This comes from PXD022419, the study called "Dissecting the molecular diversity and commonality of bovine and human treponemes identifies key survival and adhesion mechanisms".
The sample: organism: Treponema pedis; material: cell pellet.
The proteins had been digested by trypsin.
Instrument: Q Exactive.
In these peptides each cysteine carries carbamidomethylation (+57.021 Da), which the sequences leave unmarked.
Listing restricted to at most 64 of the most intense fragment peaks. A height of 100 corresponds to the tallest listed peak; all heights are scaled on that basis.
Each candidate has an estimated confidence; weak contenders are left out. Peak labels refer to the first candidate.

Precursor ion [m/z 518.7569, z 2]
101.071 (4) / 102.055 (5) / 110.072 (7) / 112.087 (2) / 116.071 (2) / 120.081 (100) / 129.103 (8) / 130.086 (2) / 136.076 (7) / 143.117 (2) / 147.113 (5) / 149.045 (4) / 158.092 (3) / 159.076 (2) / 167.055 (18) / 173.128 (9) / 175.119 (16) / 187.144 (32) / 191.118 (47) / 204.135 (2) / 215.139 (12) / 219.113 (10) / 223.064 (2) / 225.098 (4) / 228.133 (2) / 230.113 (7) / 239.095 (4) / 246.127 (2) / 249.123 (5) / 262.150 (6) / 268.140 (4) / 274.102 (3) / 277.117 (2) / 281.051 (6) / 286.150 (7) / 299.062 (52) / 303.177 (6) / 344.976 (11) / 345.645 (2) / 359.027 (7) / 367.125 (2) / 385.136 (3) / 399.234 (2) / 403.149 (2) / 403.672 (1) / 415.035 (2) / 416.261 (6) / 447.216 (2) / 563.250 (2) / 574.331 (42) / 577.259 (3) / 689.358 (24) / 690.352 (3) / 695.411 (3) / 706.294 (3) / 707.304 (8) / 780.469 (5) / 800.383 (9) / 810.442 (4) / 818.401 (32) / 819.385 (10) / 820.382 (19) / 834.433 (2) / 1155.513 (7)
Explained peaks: 175.12 = y1 +R | 303.18 = y2 +Q | 416.26 = y3 +I | 574.33 = y5 +GT | 689.36 = y6 +D | 818.40 = y7 +E | 219.11 = b2 +AF | 158.09 = y1-NH3 | 286.15 = y2-NH3 | 399.23 = y3-NH3 | 800.38 = y7-H2O | 191.12 = a2 | 159.08 = int. GT | 187.14 = int. TI-CO | 215.14 = int. TI | 249.12 = int. FE-CO | 274.10 = int. DGT | 277.12 = int. FE | 403.15 = int. EDGT | 101.07 = imm. Q | 102.06 = imm. E | 112.09 = imm. R-NH3 | 120.08 = imm. F
Candidate: AFEDGTIQR
P(correct): 0.95
Modified residues: none | Elemental formula: C44H69N13O16 | Theoretical neutral mass: 1035.4985 Da | Source protein: C_GCAxxG_C_C family protein (TPE_1756, S5ZVC5)